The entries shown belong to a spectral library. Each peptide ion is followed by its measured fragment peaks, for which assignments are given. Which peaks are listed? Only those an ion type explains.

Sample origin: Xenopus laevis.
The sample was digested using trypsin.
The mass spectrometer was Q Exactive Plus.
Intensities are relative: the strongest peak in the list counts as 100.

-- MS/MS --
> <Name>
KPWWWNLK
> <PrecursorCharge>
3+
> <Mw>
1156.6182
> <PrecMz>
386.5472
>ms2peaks
m/z 84.081; rel 87; ion immonium K-NH3
m/z 86.097; rel 29; ion immonium L/I
m/z 129.102; rel 30; ion y1-H2O
m/z 130.086; rel 5; ion y1-NH3
m/z 147.113; rel 33; ion y1
m/z 159.092; rel 100; ion immonium W
m/z 209.128; rel 28; ion b2-NH3
m/z 226.155; rel 40; ion b2
m/z 256.143; rel 7; ion internal PW-CO
m/z 260.196; rel 10; ion y2
m/z 284.139; rel 18; ion internal PW
m/z 301.128; rel 18; ion internal WN
m/z 357.212; rel 8; ion y3-NH3
m/z 374.239; rel 26; ion y3
m/z 560.318; rel 18; ion y4
m/z 598.311; rel 7; ion b4
Confidence: near certain, 98%

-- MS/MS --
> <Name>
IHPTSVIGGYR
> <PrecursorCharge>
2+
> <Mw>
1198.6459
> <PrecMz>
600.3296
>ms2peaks
m/z 86.097; rel 26; ion immonium L/I
m/z 110.072; rel 22; ion immonium H
m/z 136.076; rel 2; ion immonium Y
m/z 175.119; rel 2; ion y1
m/z 223.155; rel 14; ion a2
m/z 235.120; rel 5; ion internal HP
m/z 251.150; rel 56; ion b2
m/z 452.223; rel 2; ion y4
m/z 475.258; rel 5; ion y9 2+
m/z 534.781; rel 6; ion y10-H2O 2+
m/z 543.785; rel 2; ion y10 2+
m/z 751.410; rel 2; ion y7
m/z 852.450; rel 5; ion y8
m/z 949.509; rel 100; ion y9
Confidence: near certain, 99%

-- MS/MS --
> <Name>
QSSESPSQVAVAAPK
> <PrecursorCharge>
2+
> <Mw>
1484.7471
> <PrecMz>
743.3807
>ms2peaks
m/z 147.112; rel 12; ion y1
m/z 188.102; rel 11; ion a2
m/z 198.086; rel 12; ion b2-H2O
m/z 199.071; rel 39; ion b2-NH3
m/z 216.097; rel 40; ion b2
m/z 217.081; rel 25; ion internal SE
m/z 244.165; rel 100; ion y2
m/z 286.104; rel 16; ion b3-NH3
m/z 304.113; rel 8; ion internal SSE
m/z 313.149; rel 14; ion internal PSQ
m/z 315.202; rel 31; ion y3
m/z 386.238; rel 33; ion y4
m/z 414.160; rel 9; ion b4-H2O
m/z 483.254; rel 13; ion internal PSQVA
m/z 484.279; rel 13; ion y10 2+
m/z 501.190; rel 13; ion b5-H2O
m/z 556.341; rel 33; ion y6
m/z 655.409; rel 14; ion y7
m/z 734.373; rel 43; ion prec-H2O 2+
m/z 870.502; rel 12; ion y9
m/z 967.558; rel 98; ion y10
m/z 983.433; rel 9; ion b10-H2O
m/z 1054.578; rel 43; ion y11
Confidence: near certain, 99%